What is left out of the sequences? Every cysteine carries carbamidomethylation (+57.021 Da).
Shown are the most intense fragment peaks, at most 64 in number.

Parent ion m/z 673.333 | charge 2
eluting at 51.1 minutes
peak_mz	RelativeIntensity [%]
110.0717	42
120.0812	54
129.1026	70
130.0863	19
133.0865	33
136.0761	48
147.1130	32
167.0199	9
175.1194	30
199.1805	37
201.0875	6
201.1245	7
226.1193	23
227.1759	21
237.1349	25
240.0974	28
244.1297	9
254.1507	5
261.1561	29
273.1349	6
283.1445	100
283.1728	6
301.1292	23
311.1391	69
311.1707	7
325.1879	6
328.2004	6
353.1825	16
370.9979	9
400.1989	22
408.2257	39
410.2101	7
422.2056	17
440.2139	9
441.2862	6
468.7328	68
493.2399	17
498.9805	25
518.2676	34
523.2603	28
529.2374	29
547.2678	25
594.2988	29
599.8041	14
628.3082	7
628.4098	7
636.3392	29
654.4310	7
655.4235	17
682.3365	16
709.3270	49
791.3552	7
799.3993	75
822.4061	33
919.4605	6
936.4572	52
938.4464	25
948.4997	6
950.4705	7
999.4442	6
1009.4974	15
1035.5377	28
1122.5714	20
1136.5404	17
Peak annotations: 147.1130 [y1], 261.1561 [y2], 408.2257 [y3], 523.2603 [y4], 636.3392 [y5], 799.3993 [y6], 400.1989 [y6^2+], 936.4572 [y7], 468.7328 [y7^2+], 1035.5377 [y8], 518.2676 [y8^2+], 599.8041 [y9^2+], 311.1391 [b2], 410.2101 [b3], 547.2678 [b4], 938.4464 [b7], 129.1026 [y1-H2O], 130.0863 [y1-NH3], 244.1297 [y2-NH3], 283.1445 [a2], 237.1349 [int(VH)], 273.1349 [int(HY-CO)], 301.1292 [int(HY)], 110.0717 [imm H], 120.0812 [imm F], 136.0761 [imm Y]
Plausible peptides:
1. FYVHYIDFNK, 99%
Modifications: none; Theoretical neutral mass: 1344.6503 Da; Bond coverage: 9 of 9; Protein: Histone acetyltransferase KAT5 (KAT5, Q92993); Taxon: Homo sapiens

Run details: Taxonomy: Homo sapiens. The fragments were produced by HCD.